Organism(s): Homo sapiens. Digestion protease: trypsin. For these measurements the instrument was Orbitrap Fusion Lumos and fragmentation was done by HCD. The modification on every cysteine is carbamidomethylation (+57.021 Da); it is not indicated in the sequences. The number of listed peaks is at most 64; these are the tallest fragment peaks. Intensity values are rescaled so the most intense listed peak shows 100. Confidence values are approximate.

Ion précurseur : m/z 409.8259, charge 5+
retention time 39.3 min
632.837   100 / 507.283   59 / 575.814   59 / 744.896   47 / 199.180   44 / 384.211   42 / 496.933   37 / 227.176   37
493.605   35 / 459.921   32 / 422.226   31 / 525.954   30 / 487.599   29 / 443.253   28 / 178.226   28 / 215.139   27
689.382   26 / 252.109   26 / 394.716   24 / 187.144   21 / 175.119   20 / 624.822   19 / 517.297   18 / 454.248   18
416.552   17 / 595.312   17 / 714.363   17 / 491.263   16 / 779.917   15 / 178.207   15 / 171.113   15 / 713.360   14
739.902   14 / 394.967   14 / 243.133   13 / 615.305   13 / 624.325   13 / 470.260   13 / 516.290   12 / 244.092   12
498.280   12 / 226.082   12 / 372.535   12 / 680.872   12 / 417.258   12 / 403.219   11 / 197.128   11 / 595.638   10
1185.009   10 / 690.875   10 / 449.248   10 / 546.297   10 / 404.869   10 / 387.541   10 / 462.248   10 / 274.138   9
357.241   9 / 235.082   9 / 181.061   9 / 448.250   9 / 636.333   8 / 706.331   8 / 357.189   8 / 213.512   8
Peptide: LLENPTINHQK(gg)NRPTR
Reliability: 0.99
Modifications: a diglycine remnant of ubiquitin on K11 | Chemical formula: C86H145N31O27 | Calculated mass: 2044.0926 Da | Error: +0.2 ppm | Bond coverage: 9 of 15 | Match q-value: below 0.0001 | Protein match: Condensin complex subunit 1 (NCAPD2, Q15021) | Residues: 205-220 | Precursor neutral mass: 2044.093 Da | Order not shown by the fragments: E3-N4, K11-T15
Matched peaks:
175.119,y1
187.144,internal-TI-CO
197.128,internal-TI-H2O
199.180,a2
215.139,internal-TI
226.082,internal-EN-H2O
227.176,b2
243.133,internal-LE
244.092,internal-EN
252.109,internal-NH
357.189,internal-K(gg)N
384.211,y8^3
422.226,y9^3
443.253,y6^2
459.921,y10^3
470.260,b4
493.605,y11^3
498.280,y7-H2O^2
507.283,y7^2
525.954,y12^3
575.814,y8^2
624.325,b15^3
632.837,y9^2
680.872,y10-NH3^2
689.382,y10^2
739.902,y11^2
779.917,y12-NH3^2